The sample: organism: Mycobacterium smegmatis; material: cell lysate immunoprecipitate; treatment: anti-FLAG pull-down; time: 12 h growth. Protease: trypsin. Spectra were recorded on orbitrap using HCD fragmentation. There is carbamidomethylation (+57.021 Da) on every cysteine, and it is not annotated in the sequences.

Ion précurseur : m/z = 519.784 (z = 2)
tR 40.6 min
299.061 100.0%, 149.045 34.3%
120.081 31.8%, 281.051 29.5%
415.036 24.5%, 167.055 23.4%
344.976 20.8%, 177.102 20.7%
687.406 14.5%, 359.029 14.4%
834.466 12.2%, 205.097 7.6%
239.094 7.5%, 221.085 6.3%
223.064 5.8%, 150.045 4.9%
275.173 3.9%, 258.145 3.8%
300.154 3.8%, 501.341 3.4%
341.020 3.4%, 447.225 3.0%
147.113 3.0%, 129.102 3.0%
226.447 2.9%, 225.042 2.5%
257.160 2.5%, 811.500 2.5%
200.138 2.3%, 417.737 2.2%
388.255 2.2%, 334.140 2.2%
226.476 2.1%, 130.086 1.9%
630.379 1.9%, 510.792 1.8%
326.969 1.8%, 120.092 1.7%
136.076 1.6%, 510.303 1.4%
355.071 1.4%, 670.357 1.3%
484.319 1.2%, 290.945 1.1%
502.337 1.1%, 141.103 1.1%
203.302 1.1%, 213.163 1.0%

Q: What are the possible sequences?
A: GFFGELIQK
ID confidence: very strong
Not ruled out: none found

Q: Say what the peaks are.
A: [(147.113, "y1+"), (275.173, "y2+"), (388.255, "y3+"), (501.341, "y4+"), (630.379, "y5+"), (687.406, "y6+"), (834.466, "y7+"), (417.737, "y7++"), (205.097, "b2+"), (129.102, "y1-H2O+"), (130.086, "y1-NH3+"), (257.160, "y2-H2O+"), (258.145, "y2-NH3+"), (484.319, "y4-NH3+"), (177.102, "a2+"), (300.154, "internal GEL"), (334.140, "internal FGE"), (447.225, "internal FGEL"), (120.081, "Imm-F")]

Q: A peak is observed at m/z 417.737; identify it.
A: m/z 417.737 is labelled y7++, which refers to the last 7 residues (FGELIQK), charge 2+.

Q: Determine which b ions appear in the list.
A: b2.